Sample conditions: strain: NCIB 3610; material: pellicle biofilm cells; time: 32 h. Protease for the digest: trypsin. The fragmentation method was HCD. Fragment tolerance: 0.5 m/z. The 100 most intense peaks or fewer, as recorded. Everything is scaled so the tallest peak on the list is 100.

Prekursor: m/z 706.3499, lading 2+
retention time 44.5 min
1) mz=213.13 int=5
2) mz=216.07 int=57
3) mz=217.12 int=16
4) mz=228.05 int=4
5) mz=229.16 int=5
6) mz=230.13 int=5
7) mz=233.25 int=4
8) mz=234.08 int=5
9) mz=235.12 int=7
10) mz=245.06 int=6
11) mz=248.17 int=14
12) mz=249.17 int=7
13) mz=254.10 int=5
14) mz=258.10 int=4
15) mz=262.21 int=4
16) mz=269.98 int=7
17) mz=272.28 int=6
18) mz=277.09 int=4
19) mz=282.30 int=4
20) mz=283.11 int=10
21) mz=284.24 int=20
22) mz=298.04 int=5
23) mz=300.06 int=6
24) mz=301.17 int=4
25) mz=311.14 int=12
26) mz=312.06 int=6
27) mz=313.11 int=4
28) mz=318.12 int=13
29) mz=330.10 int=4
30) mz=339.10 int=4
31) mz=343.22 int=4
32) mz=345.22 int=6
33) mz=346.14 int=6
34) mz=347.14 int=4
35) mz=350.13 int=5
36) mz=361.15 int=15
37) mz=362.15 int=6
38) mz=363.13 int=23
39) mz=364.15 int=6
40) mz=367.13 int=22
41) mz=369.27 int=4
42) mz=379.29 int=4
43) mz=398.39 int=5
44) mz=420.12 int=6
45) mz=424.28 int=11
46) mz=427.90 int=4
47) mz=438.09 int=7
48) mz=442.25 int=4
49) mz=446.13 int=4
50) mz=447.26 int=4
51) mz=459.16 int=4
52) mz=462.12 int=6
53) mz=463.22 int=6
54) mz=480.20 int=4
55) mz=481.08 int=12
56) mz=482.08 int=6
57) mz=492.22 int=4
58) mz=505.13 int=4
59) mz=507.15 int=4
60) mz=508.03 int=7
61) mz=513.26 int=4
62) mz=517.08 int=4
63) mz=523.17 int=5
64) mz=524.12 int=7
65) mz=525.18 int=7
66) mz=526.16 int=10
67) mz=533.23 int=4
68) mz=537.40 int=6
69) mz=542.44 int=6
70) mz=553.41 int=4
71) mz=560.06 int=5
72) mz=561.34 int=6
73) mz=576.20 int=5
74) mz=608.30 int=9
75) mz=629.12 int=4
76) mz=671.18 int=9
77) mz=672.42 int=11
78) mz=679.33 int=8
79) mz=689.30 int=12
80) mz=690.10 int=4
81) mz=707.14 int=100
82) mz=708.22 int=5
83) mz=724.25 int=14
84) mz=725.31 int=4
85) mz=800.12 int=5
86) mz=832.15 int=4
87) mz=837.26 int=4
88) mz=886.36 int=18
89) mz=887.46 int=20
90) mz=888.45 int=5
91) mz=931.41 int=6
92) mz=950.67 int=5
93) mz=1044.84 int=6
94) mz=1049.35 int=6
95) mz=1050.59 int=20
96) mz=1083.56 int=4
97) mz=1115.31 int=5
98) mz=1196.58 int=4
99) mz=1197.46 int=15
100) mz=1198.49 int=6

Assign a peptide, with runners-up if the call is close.
TNFYSQFYLTK (confident, 99%)

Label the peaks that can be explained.
248.17 [y2]; 361.15 [y3]; 524.12 [y4]; 671.18 [y5]; 886.36 [y7]; 1049.35 [y8]; 1196.58 [y9]; 216.07 [b2]; 363.13 [b3]; 526.16 [b4]; 230.13 [y2-H2O]; 343.22 [y3-H2O]; 507.15 [y4-NH3]; 724.25 [b6-NH3]; 364.15 [b3 13C]; 725.31 [b6-NH3 13C]

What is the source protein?
General stress protein 39 (ydaD, P80873), residues 151 to 161.